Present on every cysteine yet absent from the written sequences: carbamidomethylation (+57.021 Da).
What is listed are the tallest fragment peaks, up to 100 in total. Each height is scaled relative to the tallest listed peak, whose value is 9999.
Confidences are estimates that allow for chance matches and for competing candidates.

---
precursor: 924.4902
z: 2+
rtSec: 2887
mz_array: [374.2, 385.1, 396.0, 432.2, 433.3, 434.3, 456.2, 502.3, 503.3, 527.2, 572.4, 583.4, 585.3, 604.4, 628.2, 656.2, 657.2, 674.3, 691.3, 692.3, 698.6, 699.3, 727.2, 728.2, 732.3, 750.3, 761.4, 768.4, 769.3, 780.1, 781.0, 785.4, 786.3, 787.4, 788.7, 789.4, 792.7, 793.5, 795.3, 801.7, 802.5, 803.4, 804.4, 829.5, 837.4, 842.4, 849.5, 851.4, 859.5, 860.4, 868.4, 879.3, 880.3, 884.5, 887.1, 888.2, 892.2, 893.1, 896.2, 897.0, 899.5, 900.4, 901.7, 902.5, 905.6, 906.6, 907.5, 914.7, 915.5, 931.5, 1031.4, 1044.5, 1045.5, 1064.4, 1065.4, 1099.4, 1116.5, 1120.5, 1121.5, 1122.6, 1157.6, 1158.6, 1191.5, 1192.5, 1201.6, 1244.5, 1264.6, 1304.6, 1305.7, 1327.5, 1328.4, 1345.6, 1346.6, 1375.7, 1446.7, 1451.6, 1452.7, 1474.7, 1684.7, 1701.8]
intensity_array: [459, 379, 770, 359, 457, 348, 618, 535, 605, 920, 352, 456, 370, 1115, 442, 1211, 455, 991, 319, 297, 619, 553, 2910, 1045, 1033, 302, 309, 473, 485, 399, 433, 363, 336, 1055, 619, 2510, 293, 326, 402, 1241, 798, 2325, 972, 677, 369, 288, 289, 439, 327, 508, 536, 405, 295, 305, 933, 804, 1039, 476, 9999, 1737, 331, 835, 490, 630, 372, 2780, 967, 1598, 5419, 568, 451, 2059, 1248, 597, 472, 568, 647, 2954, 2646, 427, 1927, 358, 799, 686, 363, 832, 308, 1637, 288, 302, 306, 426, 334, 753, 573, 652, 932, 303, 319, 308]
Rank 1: QCIAAFLLQAQTENIK
Match confidence: 99%
PTMs: only the fixed ones | Calculated mass: 1846.9611 Da | Explained intensity: 33% | Bonds covered: 12 of 15 | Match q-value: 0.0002 | Neutral mass: 1846.966 Da
Fragment annotation: 503.3 = y4, 604.4 = y5, 732.3 = y6, 803.4 = y7, 931.5 = y8, 1044.5 = y9, 1157.6 = y10, 1304.6 = y11, 1375.7 = y12, 1446.7 = y13, 860.4 = y15++, 691.3 = b6, 804.4 = b7, 1116.5 = b10, 1244.5 = b11, 1345.6 = b12, 1474.7 = b13, 785.4 = y7-H2O, 385.1 = b3-NH3, 456.2 = b4-NH3, 527.2 = b5-NH3, 674.3 = b6-NH3, 787.4 = b7-NH3, 899.5 = b8-H2O, 900.4 = b8-NH3, 1099.4 = b10-NH3, 1684.7 = b15-NH3, 915.5 = precursor-H2O++, 1158.6 = y10 13C, 1305.7 = y11 13C, 1346.6 = b12 13C

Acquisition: Sample conditions: run type: standard; material: synthetic tryptic peptide pool. Spectra were acquired by CID fragmentation; the instrument was Orbitrap Fusion ETD. Fragment masses are of low resolution, good to about 0.5 m/z. Source: synthetic peptides.